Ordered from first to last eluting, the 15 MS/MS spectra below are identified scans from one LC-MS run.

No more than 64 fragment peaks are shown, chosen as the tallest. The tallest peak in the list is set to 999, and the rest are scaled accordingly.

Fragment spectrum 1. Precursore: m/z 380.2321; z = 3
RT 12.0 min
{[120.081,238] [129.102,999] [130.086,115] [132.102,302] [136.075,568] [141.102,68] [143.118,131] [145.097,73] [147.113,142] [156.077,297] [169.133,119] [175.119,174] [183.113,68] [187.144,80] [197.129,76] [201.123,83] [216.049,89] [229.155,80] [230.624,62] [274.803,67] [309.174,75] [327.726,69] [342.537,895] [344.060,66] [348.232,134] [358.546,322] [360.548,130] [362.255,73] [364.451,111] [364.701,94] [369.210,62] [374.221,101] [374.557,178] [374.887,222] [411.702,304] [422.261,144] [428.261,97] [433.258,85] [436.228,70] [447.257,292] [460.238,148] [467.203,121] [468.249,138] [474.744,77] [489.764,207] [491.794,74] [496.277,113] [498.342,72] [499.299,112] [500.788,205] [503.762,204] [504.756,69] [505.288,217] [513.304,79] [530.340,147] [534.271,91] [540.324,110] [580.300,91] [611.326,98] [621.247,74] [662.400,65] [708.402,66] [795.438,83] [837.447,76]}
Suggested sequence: RAQERLRPL - 0.90
Modifications: none | Precursor error: +1.2 ppm | Share of listed intensity explained: 13% | Backbone bonds with an ion: 5 of 8 | Source protein: CD320 antigen (CD320, Q9NPF0)
Fragment ions: y1 (132.10) | y2 (229.16) | y5(2+) (327.73) | b6-17(2+) (369.21) | parent-17(3+) (374.56) | parent-17(3+)+i (374.89) | b7-17(2+) (447.26) | y8(2+) (491.79) | y4 (498.34)

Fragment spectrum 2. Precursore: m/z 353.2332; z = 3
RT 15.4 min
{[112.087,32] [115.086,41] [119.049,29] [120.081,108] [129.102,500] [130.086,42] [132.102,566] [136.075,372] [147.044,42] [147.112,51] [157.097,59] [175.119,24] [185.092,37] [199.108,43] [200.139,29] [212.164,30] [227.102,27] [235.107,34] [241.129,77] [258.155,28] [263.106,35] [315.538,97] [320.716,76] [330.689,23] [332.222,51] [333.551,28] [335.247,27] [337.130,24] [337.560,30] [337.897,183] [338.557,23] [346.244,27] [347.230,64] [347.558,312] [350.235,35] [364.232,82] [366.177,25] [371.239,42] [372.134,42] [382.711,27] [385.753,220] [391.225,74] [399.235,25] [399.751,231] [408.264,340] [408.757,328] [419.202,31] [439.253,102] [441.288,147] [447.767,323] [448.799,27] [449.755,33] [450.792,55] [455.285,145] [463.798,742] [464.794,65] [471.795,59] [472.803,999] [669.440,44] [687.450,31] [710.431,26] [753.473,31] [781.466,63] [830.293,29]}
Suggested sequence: TRILRSAKL - 0.99
Modifications: none | Precursor error: +1.0 ppm | Share of listed intensity explained: 34% | Backbone bonds with an ion: 6 of 8 | Source protein: Retinoblastoma-like protein 1 (RBL1, P28749)
Fragment ions: imm. R-17 (112.09) | y1 (132.10) | b2-17 (241.13) | b2 (258.16) | b5(2+) (320.72) | parent-18(3+) (347.23) | parent-17(3+) (347.56) | b6(2+) (364.23) | b3 (371.24) | b7(2+) (399.75) | b8-17(2+) (455.29) | b8(2+) (463.80) | y6-18 (669.44) | y6 (687.45) | b6-17 (710.43) | b7-17 (781.47)

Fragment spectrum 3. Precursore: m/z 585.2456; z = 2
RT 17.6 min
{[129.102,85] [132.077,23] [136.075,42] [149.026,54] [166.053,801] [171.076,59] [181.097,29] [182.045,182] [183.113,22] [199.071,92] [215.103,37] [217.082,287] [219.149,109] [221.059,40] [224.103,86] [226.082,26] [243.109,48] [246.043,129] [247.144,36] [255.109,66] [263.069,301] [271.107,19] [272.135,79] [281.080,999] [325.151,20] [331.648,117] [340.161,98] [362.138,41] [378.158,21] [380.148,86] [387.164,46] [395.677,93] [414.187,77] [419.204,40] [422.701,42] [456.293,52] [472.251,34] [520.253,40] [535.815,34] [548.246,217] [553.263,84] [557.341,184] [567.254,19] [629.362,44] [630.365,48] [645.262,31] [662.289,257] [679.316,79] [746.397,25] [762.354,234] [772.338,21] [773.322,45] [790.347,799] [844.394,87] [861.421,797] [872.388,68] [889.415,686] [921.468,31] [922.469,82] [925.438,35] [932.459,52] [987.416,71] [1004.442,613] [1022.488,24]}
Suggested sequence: DRFENQVDM[Oxidation] - 0.99
Modifications: oxidation on M9 | Precursor error: -4.5 ppm | Share of listed intensity explained: 76% | Backbone bonds with an ion: 7 of 8 | Source protein: Short transient receptor potential channel 4-associated protein (TRPC4AP, Q8TEL6)
Fragment ions: y1 (166.05) | internal VD (215.10) | y2-64 (217.08) | internal NQ (243.11) | b2-17 (255.11) | y2-18 (263.07) | b2 (272.14) | y2 (281.08) | b5(2+) (331.65) | y3-18 (362.14) | y3 (380.15) | b6-17(2+) (387.16) | b6(2+) (395.68) | b3 (419.20) | a4 (520.25) | b4 (548.25) | b5-17 (645.26) | b5 (662.29) | a6 (762.35) | b6-18 (772.34) | b6-17 (773.32) | b6 (790.35) | a7 (861.42) | b7-17 (872.39) | b7 (889.42) | b8-17 (987.42) | b8 (1004.44)

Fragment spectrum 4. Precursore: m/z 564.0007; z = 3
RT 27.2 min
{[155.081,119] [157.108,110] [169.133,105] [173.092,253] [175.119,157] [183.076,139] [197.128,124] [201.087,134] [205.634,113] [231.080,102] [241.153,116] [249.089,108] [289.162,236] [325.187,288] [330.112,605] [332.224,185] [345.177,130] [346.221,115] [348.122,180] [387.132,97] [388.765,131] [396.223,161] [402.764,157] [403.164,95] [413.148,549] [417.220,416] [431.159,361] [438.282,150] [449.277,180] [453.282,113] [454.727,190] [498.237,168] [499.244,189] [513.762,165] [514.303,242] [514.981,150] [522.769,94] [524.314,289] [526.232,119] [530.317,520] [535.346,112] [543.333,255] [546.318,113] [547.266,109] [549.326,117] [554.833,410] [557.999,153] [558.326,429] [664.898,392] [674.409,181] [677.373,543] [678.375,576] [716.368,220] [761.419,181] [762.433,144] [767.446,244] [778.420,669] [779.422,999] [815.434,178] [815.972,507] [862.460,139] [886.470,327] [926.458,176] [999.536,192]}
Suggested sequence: RPRAPIIAVTRNPQT - 0.99
Modifications: none | Precursor error: +0.3 ppm | Share of listed intensity explained: 19% | Backbone bonds with an ion: 8 of 14 | Source protein: Pyruvate kinase PKM (PKM, P14618)
Fragment ions: b3(2+) (205.63) | b4(2+) (241.15) | y3 (345.18) | b6(2+) (346.22) | b7(2+) (402.76) | b8(2+) (438.28) | parent-18(3+) (558.00) | parent-17(3+) (558.33) | b12-17(2+) (664.90) | b6-17 (674.41) | y6 (716.37) | y14(2+) (767.45) | y7 (815.43) | y8 (886.47)

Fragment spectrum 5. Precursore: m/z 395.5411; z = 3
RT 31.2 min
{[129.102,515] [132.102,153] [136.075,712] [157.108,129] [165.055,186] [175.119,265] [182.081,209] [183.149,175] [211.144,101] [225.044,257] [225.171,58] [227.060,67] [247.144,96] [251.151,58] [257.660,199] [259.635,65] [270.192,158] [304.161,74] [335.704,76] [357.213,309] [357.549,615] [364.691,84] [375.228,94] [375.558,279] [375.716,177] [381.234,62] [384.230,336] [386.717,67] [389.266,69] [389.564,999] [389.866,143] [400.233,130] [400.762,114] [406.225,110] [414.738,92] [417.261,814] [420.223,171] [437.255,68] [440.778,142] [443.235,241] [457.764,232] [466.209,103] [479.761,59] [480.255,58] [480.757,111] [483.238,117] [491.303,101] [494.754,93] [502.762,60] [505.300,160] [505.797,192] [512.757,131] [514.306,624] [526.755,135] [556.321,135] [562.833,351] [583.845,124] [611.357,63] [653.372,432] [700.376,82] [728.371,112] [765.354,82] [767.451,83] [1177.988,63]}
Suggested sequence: KYKDAIHFY - 0.90
Modifications: none | Precursor error: -0.9 ppm | Share of listed intensity explained: 12% | Backbone bonds with an ion: 3 of 8 | Source protein: Stress-induced-phosphoprotein 1 (STIP1, P31948)
Fragment ions: imm. Y (136.08) | y1 (182.08) | b4-17(2+) (259.64) | parent-17(3+) (389.87) | b7-17(2+) (420.22) | y3 (466.21) | y6 (765.35)

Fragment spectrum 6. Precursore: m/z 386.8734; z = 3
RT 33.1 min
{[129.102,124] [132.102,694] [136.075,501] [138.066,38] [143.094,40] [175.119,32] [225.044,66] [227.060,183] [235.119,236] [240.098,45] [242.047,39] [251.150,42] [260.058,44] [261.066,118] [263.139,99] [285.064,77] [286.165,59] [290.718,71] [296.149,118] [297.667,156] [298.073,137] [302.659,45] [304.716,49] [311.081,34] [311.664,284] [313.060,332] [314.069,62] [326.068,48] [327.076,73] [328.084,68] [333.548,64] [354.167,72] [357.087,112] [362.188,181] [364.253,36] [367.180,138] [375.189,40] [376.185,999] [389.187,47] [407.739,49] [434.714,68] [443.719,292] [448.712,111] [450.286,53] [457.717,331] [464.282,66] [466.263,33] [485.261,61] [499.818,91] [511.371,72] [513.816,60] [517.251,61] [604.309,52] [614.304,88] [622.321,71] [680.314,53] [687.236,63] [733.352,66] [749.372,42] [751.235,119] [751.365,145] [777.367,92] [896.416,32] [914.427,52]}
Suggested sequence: HPHIHEYLL - 0.99
Modifications: none | Precursor error: +0.2 ppm | Share of listed intensity explained: 53% | Backbone bonds with an ion: 6 of 8
Fragment ions: y1 (132.10) | imm. Y (136.08) | b2 (235.12) | internal HI (251.15) | b5-18(2+) (302.66) | b5(2+) (311.66) | b3-18 (354.17) | b6-18(2+) (367.18) | b6(2+) (376.19) | b7-18(2+) (448.71) | b7(2+) (457.72) | b4 (485.26) | internal HIHE (517.25) | b5-18 (604.31) | internal PHIHE (614.30) | b5 (622.32) | b6-18 (733.35) | b6 (751.37) | internal PHIHEY (777.37) | b7-18 (896.42) | b7 (914.43)

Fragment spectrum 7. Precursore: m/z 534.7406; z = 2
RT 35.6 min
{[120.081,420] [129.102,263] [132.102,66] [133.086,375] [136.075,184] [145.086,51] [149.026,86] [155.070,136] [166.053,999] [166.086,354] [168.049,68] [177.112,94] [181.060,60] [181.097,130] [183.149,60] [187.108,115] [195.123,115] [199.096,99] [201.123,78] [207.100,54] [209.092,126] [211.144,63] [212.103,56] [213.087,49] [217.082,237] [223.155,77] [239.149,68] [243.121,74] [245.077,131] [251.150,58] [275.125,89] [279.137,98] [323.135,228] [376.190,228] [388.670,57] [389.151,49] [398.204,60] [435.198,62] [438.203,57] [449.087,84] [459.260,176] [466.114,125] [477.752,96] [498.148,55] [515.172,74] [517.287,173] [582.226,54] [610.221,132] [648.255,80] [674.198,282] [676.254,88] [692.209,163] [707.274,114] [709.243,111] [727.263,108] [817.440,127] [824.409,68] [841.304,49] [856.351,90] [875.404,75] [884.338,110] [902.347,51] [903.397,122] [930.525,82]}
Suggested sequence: DENNHPPVF - 0.90
Modifications: none | Precursor error: -0.5 ppm | Share of listed intensity explained: 23% | Backbone bonds with an ion: 4 of 8 | Source protein: Protocadherin-15 (PCDH15, Q96QU1)
Fragment ions: imm. F (120.08) | y1 (166.09) | a2 (217.08) | b2 (245.08) | y4 (459.26) | a5 (582.23) | b5 (610.22) | b6 (707.27) | y7 (824.41) | a8 (875.40) | b8 (903.40)

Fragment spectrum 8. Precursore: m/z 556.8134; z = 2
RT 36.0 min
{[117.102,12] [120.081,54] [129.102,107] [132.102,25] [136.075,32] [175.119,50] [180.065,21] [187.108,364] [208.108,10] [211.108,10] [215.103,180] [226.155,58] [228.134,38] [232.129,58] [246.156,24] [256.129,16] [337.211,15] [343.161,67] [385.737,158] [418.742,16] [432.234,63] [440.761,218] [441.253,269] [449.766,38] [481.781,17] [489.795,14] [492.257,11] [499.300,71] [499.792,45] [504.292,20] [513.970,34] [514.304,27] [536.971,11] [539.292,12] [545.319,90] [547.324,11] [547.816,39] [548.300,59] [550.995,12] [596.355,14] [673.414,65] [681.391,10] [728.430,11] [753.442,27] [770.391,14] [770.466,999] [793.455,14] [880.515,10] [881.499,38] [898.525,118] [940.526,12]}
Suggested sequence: DVQPKLWAR - 0.99
Modifications: none | Precursor error: -1.4 ppm | Share of listed intensity explained: 76% | Backbone bonds with an ion: 8 of 8 | Source protein: NADH dehydrogenase [ubiquinone] 1 alpha subcomplex subunit 2 (NDUFA2, O43678)
Fragment ions: y1 (175.12) | a2 (187.11) | b2 (215.10) | internal PK (226.16) | internal VQ (228.13) | y2 (246.16) | y5(2+) (337.21) | b3 (343.16) | y6(2+) (385.74) | y3 (432.23) | y7-17(2+) (441.25) | y7(2+) (449.77) | y8(2+) (499.30) | y4 (545.32) | parent-17(2+) (548.30) | internal PKLWA (596.36) | y5 (673.41) | b6 (681.39) | y6-17 (753.44) | y6 (770.47) | y7-17 (881.50) | y7 (898.53)

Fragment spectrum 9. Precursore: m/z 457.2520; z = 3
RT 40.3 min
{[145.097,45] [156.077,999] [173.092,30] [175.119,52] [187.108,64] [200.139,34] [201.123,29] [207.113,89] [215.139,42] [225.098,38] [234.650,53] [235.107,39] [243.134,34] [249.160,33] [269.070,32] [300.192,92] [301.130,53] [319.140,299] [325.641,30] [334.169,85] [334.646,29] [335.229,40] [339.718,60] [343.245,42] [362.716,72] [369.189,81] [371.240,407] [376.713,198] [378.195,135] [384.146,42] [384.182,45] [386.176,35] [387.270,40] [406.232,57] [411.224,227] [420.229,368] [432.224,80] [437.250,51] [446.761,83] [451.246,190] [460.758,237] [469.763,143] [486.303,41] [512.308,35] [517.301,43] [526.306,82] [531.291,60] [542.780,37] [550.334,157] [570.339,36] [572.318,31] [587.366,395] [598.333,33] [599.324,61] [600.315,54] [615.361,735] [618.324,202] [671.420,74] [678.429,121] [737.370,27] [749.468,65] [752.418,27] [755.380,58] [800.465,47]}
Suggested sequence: RTLPFHSVIYH - 0.99
Modifications: none | Precursor error: +2.9 ppm | Share of listed intensity explained: 77% | Backbone bonds with an ion: 8 of 10 | Source protein: Disintegrin and metalloproteinase domain-containing protein 10 (ADAM10, O14672)
Fragment ions: y1 (156.08) | internal SV (187.11) | internal TL (215.14) | internal HS (225.10) | b4(2+) (234.65) | internal SVI (300.19) | y2-18 (301.13) | y2 (319.14) | a3 (343.25) | y6-18(2+) (369.19) | b3 (371.24) | b6(2+) (376.71) | y6(2+) (378.20) | b7-18(2+) (411.22) | b7(2+) (420.23) | y3 (432.22) | internal HSVI (437.25) | parent-18(3+) (451.25) | b8-18(2+) (460.76) | b8(2+) (469.76) | b9-18(2+) (517.30) | b9(2+) (526.31) | y4 (531.29) | a5 (587.37) | b5-17 (598.33) | b10-17(2+) (599.32) | y5-18 (600.32) | b5 (615.36) | y5 (618.32) | y6-18 (737.37) | b6 (752.42) | y6 (755.38)

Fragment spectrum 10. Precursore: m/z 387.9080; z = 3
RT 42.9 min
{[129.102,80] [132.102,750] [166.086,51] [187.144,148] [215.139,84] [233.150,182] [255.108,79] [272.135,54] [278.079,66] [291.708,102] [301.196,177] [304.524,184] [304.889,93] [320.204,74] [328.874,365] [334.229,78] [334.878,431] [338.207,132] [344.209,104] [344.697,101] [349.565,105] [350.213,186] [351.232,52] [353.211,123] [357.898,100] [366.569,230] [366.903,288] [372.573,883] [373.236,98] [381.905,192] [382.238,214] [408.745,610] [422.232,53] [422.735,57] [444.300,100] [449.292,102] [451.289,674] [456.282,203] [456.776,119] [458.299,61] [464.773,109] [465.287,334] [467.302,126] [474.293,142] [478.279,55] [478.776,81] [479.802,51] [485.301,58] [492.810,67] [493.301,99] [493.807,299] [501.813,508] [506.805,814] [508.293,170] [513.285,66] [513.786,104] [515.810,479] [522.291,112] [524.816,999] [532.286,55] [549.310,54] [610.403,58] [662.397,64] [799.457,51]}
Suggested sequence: DRFLRKITI - 0.99
Modifications: none | Precursor error: -0.7 ppm | Share of listed intensity explained: 35% | Backbone bonds with an ion: 7 of 8
Fragment ions: y1 (132.10) | y2-18 (215.14) | y2 (233.15) | b2-17 (255.11) | b2 (272.14) | b5(2+) (344.70) | y8(3+) (349.57) | parent-18(3+) (381.91) | parent-18(3+)+i (382.24) | b6(2+) (408.75) | b7-18(2+) (456.28) | b7-17(2+) (456.78) | b7(2+) (465.29) | b8-18(2+) (506.81) | b8(2+) (515.81) | b4 (532.29) | b6-17 (799.46)

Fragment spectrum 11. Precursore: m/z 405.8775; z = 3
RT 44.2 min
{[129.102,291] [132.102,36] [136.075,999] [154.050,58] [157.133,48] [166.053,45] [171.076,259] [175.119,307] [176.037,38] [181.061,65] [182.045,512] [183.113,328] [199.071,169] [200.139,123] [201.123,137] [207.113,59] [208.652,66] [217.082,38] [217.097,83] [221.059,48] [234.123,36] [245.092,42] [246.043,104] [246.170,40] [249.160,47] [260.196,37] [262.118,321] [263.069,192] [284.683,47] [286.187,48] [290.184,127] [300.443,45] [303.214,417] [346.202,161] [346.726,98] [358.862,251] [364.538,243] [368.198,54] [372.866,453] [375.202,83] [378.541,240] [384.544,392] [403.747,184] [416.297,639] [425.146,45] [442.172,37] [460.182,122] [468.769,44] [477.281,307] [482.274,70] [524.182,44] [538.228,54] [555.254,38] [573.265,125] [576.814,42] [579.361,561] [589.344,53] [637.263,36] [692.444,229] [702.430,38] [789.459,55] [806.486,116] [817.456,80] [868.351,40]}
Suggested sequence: DM[Oxidation]FNIYIKR - 0.99
Modifications: oxidation on M2 | Precursor error: -0.9 ppm | Share of listed intensity explained: 58% | Backbone bonds with an ion: 7 of 8 | Source protein: Pre-mRNA-splicing factor SYF1 (XAB2, Q9HCS7)
Fragment ions: imm. Y (136.08) | y1 (175.12) | b2-64 (199.07) | y3-17(2+) (200.14) | y3(2+) (208.65) | internal FN-28 (234.12) | internal FN (262.12) | b2 (263.07) | y2-17 (286.19) | y4(2+) (290.18) | y2 (303.21) | y5(2+) (346.73) | internal FNI (375.20) | parent-64(3+) (384.54) | y6(2+) (403.75) | y3 (416.30) | b4-64 (460.18) | y7-17(2+) (468.77) | y7(2+) (477.28) | b4 (524.18) | b5-64 (573.27) | y4 (579.36) | b5 (637.26) | y5 (692.44) | y6-17 (789.46) | y6 (806.49)

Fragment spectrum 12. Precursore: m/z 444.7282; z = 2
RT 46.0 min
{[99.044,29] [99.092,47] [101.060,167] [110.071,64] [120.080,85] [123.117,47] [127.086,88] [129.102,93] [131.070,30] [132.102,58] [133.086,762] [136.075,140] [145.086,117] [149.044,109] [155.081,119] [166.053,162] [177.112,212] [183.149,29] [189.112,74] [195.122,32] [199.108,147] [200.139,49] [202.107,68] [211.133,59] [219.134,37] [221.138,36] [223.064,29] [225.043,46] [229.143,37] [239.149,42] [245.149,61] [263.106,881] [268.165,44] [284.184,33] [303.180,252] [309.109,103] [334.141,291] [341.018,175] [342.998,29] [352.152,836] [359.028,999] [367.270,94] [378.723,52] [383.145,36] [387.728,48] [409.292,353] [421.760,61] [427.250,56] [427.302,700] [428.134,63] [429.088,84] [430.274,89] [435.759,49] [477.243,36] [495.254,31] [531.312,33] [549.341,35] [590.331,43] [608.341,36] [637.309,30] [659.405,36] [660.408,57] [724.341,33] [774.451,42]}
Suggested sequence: GPLGSTIPM[Oxidation] - 0.99
Modifications: oxidation on M9 | Precursor error: -0.5 ppm | Share of listed intensity explained: 17% | Backbone bonds with an ion: 4 of 8 | Source protein: DAZ-associated protein 2 (DAZAP2, Q15038)
Fragment ions: a2 (127.09) | b2 (155.08) | y1 (166.05) | y2-64 (199.11) | y2 (263.11) | b3 (268.17) | b6-18 (495.25) | b7-18 (608.34)

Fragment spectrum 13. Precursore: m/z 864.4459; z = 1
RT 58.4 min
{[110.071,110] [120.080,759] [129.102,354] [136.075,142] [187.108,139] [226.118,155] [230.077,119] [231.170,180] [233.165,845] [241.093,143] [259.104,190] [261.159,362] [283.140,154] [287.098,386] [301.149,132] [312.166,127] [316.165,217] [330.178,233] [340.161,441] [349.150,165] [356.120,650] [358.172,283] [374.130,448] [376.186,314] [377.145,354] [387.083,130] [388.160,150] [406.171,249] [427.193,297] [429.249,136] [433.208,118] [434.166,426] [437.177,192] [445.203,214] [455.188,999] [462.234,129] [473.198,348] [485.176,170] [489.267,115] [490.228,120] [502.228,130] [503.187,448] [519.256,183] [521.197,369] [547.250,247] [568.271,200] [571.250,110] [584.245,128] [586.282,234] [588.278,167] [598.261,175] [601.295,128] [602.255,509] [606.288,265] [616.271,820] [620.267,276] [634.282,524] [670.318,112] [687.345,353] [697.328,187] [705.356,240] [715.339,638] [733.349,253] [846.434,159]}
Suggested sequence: FIDGGGSVL - 0.99
Modifications: none | Precursor error: -0.3 ppm | Share of listed intensity explained: 41% | Backbone bonds with an ion: 7 of 8 | Source protein: Dolichyl-diphosphooligosaccharide--protein glycosyltransferase 48 kDa subunit (DDOST, P39656)
Fragment ions: imm. F (120.08) | internal DGG (230.08) | y2 (231.17) | a2 (233.17) | internal GGGS (259.10) | b2 (261.16) | internal DGGG (287.10) | internal GGSV (301.15) | b3 (376.19) | b4 (433.21) | a5 (462.23) | y6 (489.27) | b5 (490.23) | a6 (519.26) | b6 (547.25) | y7-18 (586.28) | a7 (606.29) | b7-18 (616.27) | b7 (634.28) | a8 (705.36) | b8-18 (715.34) | b8 (733.35) | parent-18 (846.43)

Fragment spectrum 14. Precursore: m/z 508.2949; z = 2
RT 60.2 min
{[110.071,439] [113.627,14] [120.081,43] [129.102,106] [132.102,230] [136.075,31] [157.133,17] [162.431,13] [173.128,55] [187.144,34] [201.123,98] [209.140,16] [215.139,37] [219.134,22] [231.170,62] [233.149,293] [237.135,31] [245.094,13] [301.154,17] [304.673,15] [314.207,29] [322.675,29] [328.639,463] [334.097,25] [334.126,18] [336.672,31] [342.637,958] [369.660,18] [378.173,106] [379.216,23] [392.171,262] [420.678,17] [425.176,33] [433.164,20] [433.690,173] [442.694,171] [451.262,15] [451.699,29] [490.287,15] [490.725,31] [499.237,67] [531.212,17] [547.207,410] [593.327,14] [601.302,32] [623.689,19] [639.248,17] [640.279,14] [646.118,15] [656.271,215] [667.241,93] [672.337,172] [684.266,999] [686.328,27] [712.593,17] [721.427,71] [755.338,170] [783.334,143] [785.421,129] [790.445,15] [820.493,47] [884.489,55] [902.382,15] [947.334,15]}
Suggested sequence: KPLDM[Oxidation]ALVL - 0.90
Modifications: oxidation on M5 | Precursor error: -3.1 ppm | Share of listed intensity explained: 12% | Backbone bonds with an ion: 4 of 8 | Source protein: Protein patched homolog 1 (PTCH1, Q13635)
Fragment ions: y1 (132.10) | y2 (231.17) | b5(2+) (301.15) | b6(2+) (336.67) | b5 (601.30) | b6 (672.34) | b7-64 (721.43) | b7 (785.42) | b8-64 (820.49) | b8 (884.49)

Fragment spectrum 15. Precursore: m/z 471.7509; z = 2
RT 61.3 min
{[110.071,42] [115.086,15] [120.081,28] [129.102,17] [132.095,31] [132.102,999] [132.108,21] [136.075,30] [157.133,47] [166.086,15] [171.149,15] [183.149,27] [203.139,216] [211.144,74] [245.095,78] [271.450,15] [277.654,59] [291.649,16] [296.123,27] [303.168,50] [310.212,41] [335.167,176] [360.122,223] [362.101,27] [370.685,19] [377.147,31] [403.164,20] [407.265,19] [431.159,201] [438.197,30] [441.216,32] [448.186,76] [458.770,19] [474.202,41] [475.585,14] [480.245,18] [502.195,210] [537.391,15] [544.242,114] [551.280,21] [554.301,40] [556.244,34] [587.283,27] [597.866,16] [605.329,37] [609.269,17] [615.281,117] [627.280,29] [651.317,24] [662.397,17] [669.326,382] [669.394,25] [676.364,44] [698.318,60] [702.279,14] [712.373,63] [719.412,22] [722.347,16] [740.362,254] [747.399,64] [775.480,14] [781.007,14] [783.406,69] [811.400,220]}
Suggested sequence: LPVPM[Oxidation]DAAL - 0.95
Modifications: oxidation on M5 | Precursor error: -2.1 ppm | Share of listed intensity explained: 73% | Backbone bonds with an ion: 7 of 8 | Source protein: Ubiquitin carboxyl-terminal hydrolase 5 (USP5, P45974)
Fragment ions: y1 (132.10) | a2 (183.15) | y2 (203.14) | b2 (211.14) | internal PM[Oxidation] (245.10) | b3 (310.21) | internal PM[Oxidation]D (360.12) | b4 (407.27) | internal PM[Oxidation]DA (431.16) | internal PVPM[Oxidation] (441.22) | internal PM[Oxidation]DAA (502.20) | b5 (554.30) | internal PVPM[Oxidation]D (556.24) | b6-64 (605.33) | y6-18 (615.28) | internal PVPM[Oxidation]DA (627.28) | b6-18 (651.32) | b6 (669.33) | b7-64 (676.36) | a7 (712.37) | b7-18 (722.35) | b7 (740.36) | b8-64 (747.40) | a8 (783.41) | b8 (811.40)

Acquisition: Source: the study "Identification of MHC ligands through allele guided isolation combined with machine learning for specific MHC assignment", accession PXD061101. Organism of origin: Homo sapiens. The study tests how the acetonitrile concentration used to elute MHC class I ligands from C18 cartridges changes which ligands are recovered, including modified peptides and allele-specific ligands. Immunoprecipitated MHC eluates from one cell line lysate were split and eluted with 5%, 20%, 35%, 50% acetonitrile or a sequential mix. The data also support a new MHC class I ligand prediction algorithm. W6/32 immunoprecipitation of MHC class I from CHAPS lysates, TFA elution, split onto C18 Sep-Pak with 5/20/35/50% ACN or sequential elution, C18 desalting; nanoLC (EASY-nLC 1200, C18-AQ, 44 min) on Orbitrap Exploris 480 / Q Exactive, DDA. Recorded for this sample: strain: LP-1; material: cell line MHC class I immunopeptides; extract: sequential acetonitrile elution (mix). Data were acquired on peptides that had not been treated with a protease. Fragmentation = HCD.